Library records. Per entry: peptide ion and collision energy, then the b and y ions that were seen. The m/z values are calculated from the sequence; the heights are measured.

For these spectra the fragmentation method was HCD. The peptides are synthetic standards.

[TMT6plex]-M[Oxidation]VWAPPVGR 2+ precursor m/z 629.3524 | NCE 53
(175.12, 1.00) <y1>
(232.14, 0.28) <y2>
(331.21, 0.08) <y3>
(377.21, 0.35) <b1>
(428.26, 0.33) <y4>
(476.27, 0.24) <b2>
(525.31, 0.76) <y5>
(596.35, 0.19) <y6>
(662.35, 0.09) <b3>
(733.39, 0.05) <b4>
(782.43, 0.08) <y7>
(881.50, 0.06) <y8>

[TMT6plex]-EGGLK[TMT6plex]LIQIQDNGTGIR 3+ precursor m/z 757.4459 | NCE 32
(175.12, 0.50) <y1>
(288.20, 0.04) <y2>
(345.22, 0.06) <y3>
(359.21, 0.25) <b1>
(416.23, 0.07) <b2>
(446.27, 0.04) <y4>
(472.30, 0.56) <b5++>
(473.26, 0.12) <b3>
(503.29, 0.09) <y5>
(528.84, 0.73) <b6++>
(585.39, 0.77) <b7++>
(586.34, 0.08) <b4>
(617.34, 1.00) <y6>
(649.42, 0.83) <b8++>
(705.96, 0.23) <b9++>
(732.36, 0.20) <y7>
(769.99, 0.13) <b10++>
(827.50, 0.45) <b11++>
(843.00, 0.09) <y13++>
(860.42, 0.27) <y8>
(884.52, 0.10) <b12++>
(899.54, 0.11) <y14++>
(913.03, 0.06) <b13++>
(928.05, 0.03) <y15++>
(943.60, 0.07) <b5>
(956.56, 0.26) <y16++>
(973.51, 0.28) <y9>
(992.07, 0.09) <b15++>
(1048.61, 0.26) <b16++>
(1101.56, 0.42) <y10>
(1169.77, 0.04) <b7>
(1214.65, 0.28) <y11>
(1297.82, 0.03) <b8>
(1327.73, 0.20) <y12>

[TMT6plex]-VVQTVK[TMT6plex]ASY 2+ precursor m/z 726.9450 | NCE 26
(329.24, 0.84) <b1>
(428.31, 0.44) <b2>
(556.37, 0.32) <b3>
(557.37, 0.71) <b6++>
(592.89, 0.74) <b7++>
(636.41, 0.85) <b8++>
(657.41, 0.17) <b4>
(697.41, 0.40) <y4>
(756.48, 0.30) <b5>
(796.48, 0.18) <y5>
(897.52, 0.34) <y6>
(1025.58, 0.59) <y7>
(1124.65, 1.00) <y8>

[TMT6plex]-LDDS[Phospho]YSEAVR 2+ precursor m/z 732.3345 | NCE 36
(175.12, 1.00) <y1>
(274.19, 0.09) <y2>
(343.25, 0.28) <b1>
(345.22, 0.40) <y3>
(458.28, 0.41) <b2>
(474.27, 0.07) <y4>
(561.30, 0.08) <y5>
(573.31, 0.44) <b3>
(724.36, 0.16) <y6>

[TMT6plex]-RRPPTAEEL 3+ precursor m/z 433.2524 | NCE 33
(132.10, 0.41) <y1>
(271.69, 0.05) <b2++>
(386.27, 0.02) <b1>
(419.27, 0.05) <b5++>
(454.79, 0.17) <b6++>
(519.31, 1.00) <b7++>
(542.37, 0.03) <b2>
(583.83, 0.86) <b8++>
(756.38, 0.01) <y7>

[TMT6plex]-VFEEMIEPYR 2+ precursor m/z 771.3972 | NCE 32
(175.12, 0.43) <y1>
(329.24, 0.55) <b1>
(338.18, 0.01) <y2>
(435.24, 1.00) <y3>
(476.31, 0.16) <b2>
(564.28, 0.09) <y4>
(605.35, 0.22) <b3>
(677.36, 0.06) <y5>
(734.39, 0.40) <b4>
(808.40, 0.25) <y6>
(865.43, 0.53) <b5>
(937.44, 0.22) <y7>
(978.52, 0.38) <b6>
(1066.49, 0.16) <y8>
(1107.56, 0.81) <b7>
(1204.61, 0.03) <b8>
(1213.56, 0.64) <y9>
(1367.68, 0.11) <b9>

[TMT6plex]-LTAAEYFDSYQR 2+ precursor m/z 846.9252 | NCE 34
(175.12, 0.25) <y1>
(303.18, 0.03) <y2>
(343.25, 0.43) <b1>
(444.30, 0.23) <b2>
(466.24, 0.04) <y3>
(515.34, 0.19) <b3>
(553.27, 1.00) <y4>
(586.38, 0.18) <b4>
(668.30, 0.06) <y5>
(715.42, 0.40) <b5>
(878.48, 0.15) <b6>
(978.43, 0.14) <y7>
(1025.55, 0.09) <b7>
(1107.47, 0.07) <y8>
(1140.58, 0.37) <b8>
(1178.51, 0.13) <y9>
(1227.61, 0.08) <b9>
(1249.55, 0.12) <y10>
(1350.60, 0.34) <y11>
(1518.73, 0.04) <b11>